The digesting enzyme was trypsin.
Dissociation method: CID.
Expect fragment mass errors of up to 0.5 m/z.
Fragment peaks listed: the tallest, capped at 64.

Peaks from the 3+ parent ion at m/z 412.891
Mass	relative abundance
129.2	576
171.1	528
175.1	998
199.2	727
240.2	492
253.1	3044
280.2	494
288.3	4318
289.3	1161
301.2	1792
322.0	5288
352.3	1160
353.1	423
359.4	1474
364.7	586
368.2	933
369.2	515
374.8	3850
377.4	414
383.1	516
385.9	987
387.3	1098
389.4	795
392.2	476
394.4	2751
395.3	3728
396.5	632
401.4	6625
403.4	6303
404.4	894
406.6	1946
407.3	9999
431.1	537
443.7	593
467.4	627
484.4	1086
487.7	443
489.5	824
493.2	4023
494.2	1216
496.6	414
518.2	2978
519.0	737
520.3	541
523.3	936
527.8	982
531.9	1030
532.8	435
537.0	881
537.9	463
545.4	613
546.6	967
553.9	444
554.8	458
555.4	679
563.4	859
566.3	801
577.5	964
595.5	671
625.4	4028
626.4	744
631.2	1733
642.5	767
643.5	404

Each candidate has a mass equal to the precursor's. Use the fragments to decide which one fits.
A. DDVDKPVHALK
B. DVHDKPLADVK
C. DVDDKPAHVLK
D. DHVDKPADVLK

D

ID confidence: 98%
Labelled peaks:
- 359.4: y3
- 545.4: y5
- 642.5: y6
- 322.0: y6++
- 385.9: y7++
- 493.2: y9++
- 374.8: y10+++
- 253.1: b2
- 352.3: b3
- 467.4: b4
- 595.5: b5
- 489.5: b9++
- 537.0: b10-H2O++
- 407.3: precursor-H2O+++
- 643.5: y6 13C